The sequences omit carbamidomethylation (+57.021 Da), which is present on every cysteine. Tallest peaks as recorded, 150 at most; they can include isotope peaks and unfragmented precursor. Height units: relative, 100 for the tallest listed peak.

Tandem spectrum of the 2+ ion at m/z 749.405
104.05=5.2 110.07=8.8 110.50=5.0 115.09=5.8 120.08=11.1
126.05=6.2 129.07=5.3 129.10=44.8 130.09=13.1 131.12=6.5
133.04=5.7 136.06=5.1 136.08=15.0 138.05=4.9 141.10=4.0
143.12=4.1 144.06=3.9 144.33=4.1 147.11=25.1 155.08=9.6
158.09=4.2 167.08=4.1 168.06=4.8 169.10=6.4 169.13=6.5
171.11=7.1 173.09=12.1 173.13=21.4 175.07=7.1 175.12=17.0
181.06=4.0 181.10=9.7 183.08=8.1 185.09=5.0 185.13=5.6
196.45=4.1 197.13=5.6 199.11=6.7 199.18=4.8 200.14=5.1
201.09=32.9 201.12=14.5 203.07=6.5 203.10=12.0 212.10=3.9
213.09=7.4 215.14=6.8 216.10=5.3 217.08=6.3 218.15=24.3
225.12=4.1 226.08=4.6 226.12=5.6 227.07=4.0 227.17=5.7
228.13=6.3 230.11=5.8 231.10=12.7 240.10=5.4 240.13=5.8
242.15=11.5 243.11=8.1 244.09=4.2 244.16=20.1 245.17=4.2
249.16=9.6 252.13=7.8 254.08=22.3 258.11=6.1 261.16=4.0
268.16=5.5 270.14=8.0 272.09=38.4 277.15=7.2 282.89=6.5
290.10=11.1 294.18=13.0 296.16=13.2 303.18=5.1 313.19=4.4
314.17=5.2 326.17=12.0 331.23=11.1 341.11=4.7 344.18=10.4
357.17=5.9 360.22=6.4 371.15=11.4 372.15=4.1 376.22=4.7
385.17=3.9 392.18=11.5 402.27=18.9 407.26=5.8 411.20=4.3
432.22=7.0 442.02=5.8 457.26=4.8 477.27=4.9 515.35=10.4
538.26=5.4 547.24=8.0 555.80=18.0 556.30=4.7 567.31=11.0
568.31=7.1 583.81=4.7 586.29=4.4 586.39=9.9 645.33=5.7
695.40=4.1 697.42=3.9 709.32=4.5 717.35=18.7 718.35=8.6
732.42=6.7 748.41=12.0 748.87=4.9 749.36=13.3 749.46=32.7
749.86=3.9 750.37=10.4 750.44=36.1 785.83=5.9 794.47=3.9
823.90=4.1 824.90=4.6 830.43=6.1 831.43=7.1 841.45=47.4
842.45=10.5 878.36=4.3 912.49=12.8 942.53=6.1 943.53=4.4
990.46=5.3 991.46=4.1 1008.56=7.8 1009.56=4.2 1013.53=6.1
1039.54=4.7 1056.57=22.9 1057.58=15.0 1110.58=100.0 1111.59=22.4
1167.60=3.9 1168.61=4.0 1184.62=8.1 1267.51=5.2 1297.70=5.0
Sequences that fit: {"EALQNNNQALAIAK": "firm, 99%"}
Chemical formula: C63H108N20O22
Backbone bonds with an ion: 10 of 13
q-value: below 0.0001
From protein: T-cell-specific guanine nucleotide triphosphate-binding protein 1-like (LOC115584877, A0A671U6G0)
Species: Sparus aurata
Measured neutral mass: 1496.795 Da
Residues whose order the peaks leave open: E1-A2, N6-Q8
Explained peaks: 129.10 y1-18 | 201.09 b2 | 147.11 y1 | 218.15 y2 | 1056.57 y10 | 402.27 y4 | 1057.58 y10 iso1 | 201.12 y2-17 | 296.16 b3-18 | 130.09 y1-17 | 173.09 a2 | 331.23 y3 | 515.35 y5 | 586.39 y6 | 183.08 b2-18 | 1184.62 y11 | 942.53 y9 | 538.26 b5-18 | 314.17 b3 | 200.14 y2-18 | 1039.54 y10-17 | 943.53 y9 iso1 | 313.19 int(ALQ) | 1168.61 y11-17 iso1 | 697.42 y7-17 | 1167.60 y11-17

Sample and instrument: Organism(s): Sparus aurata. Sample details: material: skin mucus; treatment: hypoxia. Digestion of the proteins employed trypsin. Measurements were performed with Q Exactive as the instrument.